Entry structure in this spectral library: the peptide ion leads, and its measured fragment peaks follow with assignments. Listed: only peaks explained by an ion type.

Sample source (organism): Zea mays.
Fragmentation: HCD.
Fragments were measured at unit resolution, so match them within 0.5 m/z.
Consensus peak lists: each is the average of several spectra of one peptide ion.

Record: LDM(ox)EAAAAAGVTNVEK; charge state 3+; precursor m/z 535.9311
129.11 52 y1-H2O
147.13 24 y1
201.02 88 a2
229.00 41 b2
258.06 31 y2-H2O
358.14 20 y3-NH3 or b3-H2O
375.22 21 y3
472.14 27 y4-NH3
489.15 23 y4
590.23 68 y5
647.11 34 b6
671.35 24 y6-H2O
718.38 47 b7
746.37 100 y7
747.35 37 y7 13C
817.36 34 y8
Confidence: confident